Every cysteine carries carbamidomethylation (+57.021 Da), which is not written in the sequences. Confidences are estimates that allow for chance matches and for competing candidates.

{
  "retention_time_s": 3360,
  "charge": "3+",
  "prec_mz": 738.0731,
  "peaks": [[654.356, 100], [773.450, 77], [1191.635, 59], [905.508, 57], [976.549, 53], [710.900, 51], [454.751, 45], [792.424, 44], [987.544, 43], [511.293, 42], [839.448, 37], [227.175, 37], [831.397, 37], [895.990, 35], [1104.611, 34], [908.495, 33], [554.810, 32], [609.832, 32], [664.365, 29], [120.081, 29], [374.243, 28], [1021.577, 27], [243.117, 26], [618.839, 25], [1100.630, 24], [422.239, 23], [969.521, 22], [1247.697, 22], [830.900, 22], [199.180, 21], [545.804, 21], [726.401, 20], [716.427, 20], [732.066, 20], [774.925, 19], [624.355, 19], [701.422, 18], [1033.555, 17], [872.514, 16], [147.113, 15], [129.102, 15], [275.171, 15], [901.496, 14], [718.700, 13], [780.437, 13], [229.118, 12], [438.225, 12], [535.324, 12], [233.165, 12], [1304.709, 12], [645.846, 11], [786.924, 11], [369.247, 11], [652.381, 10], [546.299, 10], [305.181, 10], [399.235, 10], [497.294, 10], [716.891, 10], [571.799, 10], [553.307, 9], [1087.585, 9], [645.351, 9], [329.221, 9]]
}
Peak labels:
120.081	F immonium
129.102	y1-H2O
147.113	y1
275.171	y2
422.239	y3
454.751	b8++
511.293	b9++
535.324	y4
545.804	b10-H2O++
546.299	b10-NH3++
553.307	b5
554.810	b10++
609.832	b11-H2O++
618.839	b11++
645.351	b12-H2O++
645.846	b12-NH3++
652.381	b6
654.356	b12++
664.365	y5
710.900	b13++
716.891	y12++
732.066	precursor-H2O+++
774.925	b14++
780.437	b7
792.424	y6
839.448	b15++
895.990	b16++
905.508	y7
908.495	b8
969.521	b17++
976.549	y8
1021.577	b9
1033.555	b18++
1087.585	y9-NH3
1104.611	y9
1191.635	y10
1304.709	y11
Likeliest peptide: KHSLSVQQLSQALQELFQK
Est. probability: 99%
Lower-ranked matches: nothing close
Molecular formula: C98H162N28O30; Precursor mass error: -1.7 ppm; Intensity explained: 65%; Bond coverage: 14 of 18; Precursor neutral mass: 2211.197 Da; Residues the ladder does not order: K1-S5

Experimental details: The sample: run type: standard. Dissociation method: HCD. The peptides are synthetic standards.